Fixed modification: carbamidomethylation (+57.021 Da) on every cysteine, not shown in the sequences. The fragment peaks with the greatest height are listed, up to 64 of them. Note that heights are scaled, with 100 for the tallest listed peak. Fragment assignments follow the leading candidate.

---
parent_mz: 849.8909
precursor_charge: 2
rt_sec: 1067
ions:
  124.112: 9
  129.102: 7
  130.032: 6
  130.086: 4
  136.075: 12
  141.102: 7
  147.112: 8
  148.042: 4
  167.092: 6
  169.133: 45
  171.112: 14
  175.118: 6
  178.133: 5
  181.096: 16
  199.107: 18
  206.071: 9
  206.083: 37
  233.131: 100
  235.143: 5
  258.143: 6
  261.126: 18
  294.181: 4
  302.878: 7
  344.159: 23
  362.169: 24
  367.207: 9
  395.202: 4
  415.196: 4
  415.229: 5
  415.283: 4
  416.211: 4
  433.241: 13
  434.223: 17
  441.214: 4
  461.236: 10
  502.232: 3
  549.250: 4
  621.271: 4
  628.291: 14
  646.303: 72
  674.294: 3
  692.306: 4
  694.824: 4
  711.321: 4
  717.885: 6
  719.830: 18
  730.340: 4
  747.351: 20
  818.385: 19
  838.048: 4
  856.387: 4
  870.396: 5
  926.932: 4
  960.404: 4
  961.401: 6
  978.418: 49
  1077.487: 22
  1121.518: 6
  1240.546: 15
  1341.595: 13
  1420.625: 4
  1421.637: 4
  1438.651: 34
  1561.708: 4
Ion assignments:
- 147.11: y1+ +K
- 434.22: y4+ +GTE
- 549.25: y5+ +D
- 646.30: y6+ +P
- 747.35: y7+ +T
- 818.39: y8+ +A
- 978.42: y9+ +C
- 1077.49: y10+ +V
- 1240.55: y11+ +Y
- 1341.60: y12+ +T
- 1438.65: y13+ +P
- 719.83: y13++
- 261.13: b2+ +M[+15.9949]L
- 129.10: y1-H2O+
- 130.09: y1-NH3+
- 258.14: y2-H2O+
- 416.21: y4-H2O+
- 628.29: y6-H2O+
- 960.40: y9-H2O+
- 961.40: y9-NH3+
- 1420.63: y13-H2O+
- 711.32: y13-NH3++
- 294.18: b3-CH4SO+
- 441.21: b4-H2O+
- 233.13: a2+
- 171.11: PT-CO internal
- 181.10: PT-H2O internal
- 199.11: PT internal
- 344.16: PTY-H2O internal
- 362.17: PTY internal
- 461.24: PTYV internal
- 621.27: PTYVC internal
- 692.31: PTYVCA internal
- 136.08: Imm-Y
- 1421.64: y13-H2O+ isotope
Candidates: {"M[+15.9949]LPTYVCATPDGTEK": 0.99}
PTMs: oxidation on M1 | Precursor mass error: +1.9 ppm | Share of listed intensity explained: 72% | Backbone bonds with an ion: 11 of 14 | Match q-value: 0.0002 | Protein match: Hexokinase-2 (Hk2, O08528) | Protein positions: 511-525 | Protein's organism: Mus musculus

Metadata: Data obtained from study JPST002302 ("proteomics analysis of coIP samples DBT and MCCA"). Sample from Mus musculus. Recorded for this sample: genotype: wild type; treatment: anti-MCCA antibody pull-down. The digestion used trypsin. Mass spectrometer: Q Exactive. Fragmentation method: HCD.